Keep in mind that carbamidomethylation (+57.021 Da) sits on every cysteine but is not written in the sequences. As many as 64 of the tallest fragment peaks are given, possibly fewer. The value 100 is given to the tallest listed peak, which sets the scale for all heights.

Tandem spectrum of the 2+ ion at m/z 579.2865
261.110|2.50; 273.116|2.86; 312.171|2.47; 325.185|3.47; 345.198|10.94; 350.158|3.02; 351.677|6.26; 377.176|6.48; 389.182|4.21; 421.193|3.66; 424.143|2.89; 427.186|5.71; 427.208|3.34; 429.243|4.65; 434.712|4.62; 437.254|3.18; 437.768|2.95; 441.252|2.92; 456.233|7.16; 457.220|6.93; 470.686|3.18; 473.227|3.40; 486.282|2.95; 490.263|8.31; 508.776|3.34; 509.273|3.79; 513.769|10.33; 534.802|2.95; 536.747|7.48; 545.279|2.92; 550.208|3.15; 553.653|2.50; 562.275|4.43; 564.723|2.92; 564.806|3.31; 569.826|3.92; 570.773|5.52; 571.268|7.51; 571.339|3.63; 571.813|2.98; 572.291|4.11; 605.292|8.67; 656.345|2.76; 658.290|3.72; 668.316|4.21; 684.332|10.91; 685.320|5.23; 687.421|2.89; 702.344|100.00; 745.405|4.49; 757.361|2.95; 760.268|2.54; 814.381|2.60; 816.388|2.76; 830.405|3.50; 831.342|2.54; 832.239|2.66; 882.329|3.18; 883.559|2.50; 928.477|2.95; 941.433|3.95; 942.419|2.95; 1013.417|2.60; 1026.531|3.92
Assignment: MLT(-h2o)QPDISDR - fairly confident
Mods: dehydration on T3
Precursor error: +3.3 ppm
Matched intensity: 53%
Labelled peaks: [(273.12, "y2-NH3"), (351.68, "y6^2"), (377.18, "y3"), (456.23, "b4"), (457.22, "y8^2"), (473.23, "y4-NH3"), (490.26, "y4"), (513.77, "y9^2"), (570.77, "precursor-NH3^2"), (605.29, "y5"), (668.32, "b6"), (684.33, "y6-H2O"), (685.32, "y6-NH3"), (702.34, "y6"), (830.41, "y7"), (1026.53, "y9")]

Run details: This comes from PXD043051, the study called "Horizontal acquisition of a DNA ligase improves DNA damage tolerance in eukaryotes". Sample: Adineta vaga. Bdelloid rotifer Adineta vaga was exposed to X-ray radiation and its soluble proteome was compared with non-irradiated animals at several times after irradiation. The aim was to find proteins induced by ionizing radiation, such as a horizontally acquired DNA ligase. Sample conditions: material: whole animal soluble protein extract. Digestion: trypsin. Instrument: timsTOF Pro.